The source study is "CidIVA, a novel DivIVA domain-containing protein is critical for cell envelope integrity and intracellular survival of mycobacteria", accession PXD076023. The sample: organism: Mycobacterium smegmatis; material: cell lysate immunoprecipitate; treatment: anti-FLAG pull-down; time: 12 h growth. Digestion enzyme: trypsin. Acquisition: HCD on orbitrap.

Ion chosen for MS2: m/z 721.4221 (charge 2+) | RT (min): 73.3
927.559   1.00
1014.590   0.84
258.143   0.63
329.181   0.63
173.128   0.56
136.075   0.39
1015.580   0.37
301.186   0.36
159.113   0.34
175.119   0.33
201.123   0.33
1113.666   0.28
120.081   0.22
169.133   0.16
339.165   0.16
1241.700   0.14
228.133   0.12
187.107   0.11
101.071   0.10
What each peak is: int. VS-CO (159.113), a2 (173.128), y1 (175.119), int. VS (187.107), b2 (201.123), int. GAV (228.133), b3 (258.143), a4 (301.186), b4 (329.181), y9 (927.559), y10 (1014.590), y11 (1113.666)
Best match: SLGAVSPTTAGVILR
Probability correct: 0.90
Molecular formula: C63H112N18O20; Intensity explained: 78%; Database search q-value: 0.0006; Measured neutral mass: 1440.830 Da; Residues the ladder does not order: S1-L2, P7-L14